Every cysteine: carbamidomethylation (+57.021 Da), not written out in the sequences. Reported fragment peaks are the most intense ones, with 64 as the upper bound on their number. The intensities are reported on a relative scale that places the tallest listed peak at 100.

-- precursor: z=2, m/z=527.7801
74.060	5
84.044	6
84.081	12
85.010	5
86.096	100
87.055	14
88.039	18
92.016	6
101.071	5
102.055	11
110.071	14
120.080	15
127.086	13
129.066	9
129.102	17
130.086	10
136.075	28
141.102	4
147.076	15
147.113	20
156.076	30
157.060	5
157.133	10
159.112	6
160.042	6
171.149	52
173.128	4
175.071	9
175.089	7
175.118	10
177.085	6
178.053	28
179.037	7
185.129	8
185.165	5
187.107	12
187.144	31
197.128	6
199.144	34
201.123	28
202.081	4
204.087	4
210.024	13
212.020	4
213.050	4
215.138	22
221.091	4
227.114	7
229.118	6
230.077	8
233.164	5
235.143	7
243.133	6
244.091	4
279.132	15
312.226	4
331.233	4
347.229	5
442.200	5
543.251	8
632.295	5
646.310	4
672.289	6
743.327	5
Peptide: VVLAETTNAH
Probability: 99%
PTMs: none
Monoisotopic mass: 1053.5455 Da
Error: +0.2 ppm
Protein: Dihydropyrimidinase-related protein 5 (Dpysl5, Q9EQF6)
Location: 266-275
Observed mass: 1053.546 Da
Peak identities:
74.060	5 (imm(T))
84.044	6 (imm(E-H2O))
84.081	12 (?)
85.010	5 (?)
86.096	100 (imm(L/I))
87.055	14 (imm(N))
88.039	18 (?)
92.016	6 (?)
101.071	5 (?)
102.055	11 (imm(E))
110.071	14 (imm(H))
120.080	15 (?)
127.086	13 (?)
129.066	9 (?)
129.102	17 (?)
130.086	10 (?)
136.075	28 (?)
141.102	4 (?)
147.076	15 (?)
147.113	20 (?)
156.076	30 (y_1)
157.060	5 (?)
157.133	10 (?)
159.112	6 (?)
160.042	6 (?)
171.149	52 (a_2)
173.128	4 (?)
175.071	9 (?)
175.089	7 (?)
175.118	10 (?)
177.085	6 (?)
178.053	28 (?)
179.037	7 (?)
185.129	8 (?)
185.165	5 (?)
187.107	12 (?)
187.144	31 (?)
197.128	6 (?)
199.144	34 (b_2)
201.123	28 (?)
202.081	4 (?)
204.087	4 (?)
210.024	13 (?)
212.020	4 (?)
213.050	4 (?)
215.138	22 (?)
221.091	4 (?)
227.114	7 (y_2)
229.118	6 (?)
230.077	8 (?)
233.164	5 (?)
235.143	7 (?)
243.133	6 (?)
244.091	4 (?)
279.132	15 (?)
312.226	4 (b_3)
331.233	4 (?)
347.229	5 (?)
442.200	5 (y_4)
543.251	8 (y_5)
632.295	5 (?)
646.310	4 (?)
672.289	6 (y_6)
743.327	5 (y_7)

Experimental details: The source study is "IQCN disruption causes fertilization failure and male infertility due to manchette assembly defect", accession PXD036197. The sample was taken from Mus musculus. The study examines how loss of the IQ-motif protein IQCN causes sperm head defects and fertilization failure. Calmodulin was immunoprecipitated from testes of wild-type and Iqcn knockout mice (two per group) and co-precipitated proteins were quantified label-free by LC-MS to find calmodulin-binding proteins altered by IQCN loss. Sample details: strain: C57BL/6J; material: testis; time: 8 weeks of age; extract: calmodulin immunoprecipitation eluate. The peptides come from proteins digested with trypsin. Run on Q Exactive HF. These are deconvoluted peaks, so an ion of higher charge, the precursor included, can appear at its 1+ m/z.